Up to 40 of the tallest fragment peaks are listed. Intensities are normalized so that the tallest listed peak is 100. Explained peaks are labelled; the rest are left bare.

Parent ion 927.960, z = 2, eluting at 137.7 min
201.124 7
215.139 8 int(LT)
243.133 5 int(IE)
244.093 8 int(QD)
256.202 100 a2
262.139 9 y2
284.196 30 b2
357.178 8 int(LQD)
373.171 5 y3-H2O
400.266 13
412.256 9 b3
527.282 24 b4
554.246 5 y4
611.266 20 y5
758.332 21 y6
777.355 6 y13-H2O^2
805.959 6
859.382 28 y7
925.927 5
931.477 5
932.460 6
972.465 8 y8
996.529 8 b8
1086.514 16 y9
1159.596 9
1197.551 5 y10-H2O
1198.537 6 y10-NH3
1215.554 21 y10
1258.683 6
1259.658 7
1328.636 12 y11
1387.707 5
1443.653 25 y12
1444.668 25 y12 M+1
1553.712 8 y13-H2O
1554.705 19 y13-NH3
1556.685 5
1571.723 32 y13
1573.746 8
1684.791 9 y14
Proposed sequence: (+57.02)-ILQDIENLTFGYEDK
Match confidence: likely
Observed mass: 1853.905 Da

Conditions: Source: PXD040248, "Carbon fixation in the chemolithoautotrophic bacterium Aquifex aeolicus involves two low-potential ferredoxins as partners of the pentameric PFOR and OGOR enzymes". The specimen is from Aquifex aeolicus. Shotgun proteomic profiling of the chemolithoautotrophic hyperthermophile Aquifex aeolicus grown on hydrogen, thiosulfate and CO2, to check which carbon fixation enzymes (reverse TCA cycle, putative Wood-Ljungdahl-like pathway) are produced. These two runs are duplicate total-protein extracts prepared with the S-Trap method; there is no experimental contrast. The digesting enzyme was trypsin. Note that the data were acquired on Q Exactive with HCD fragmentation.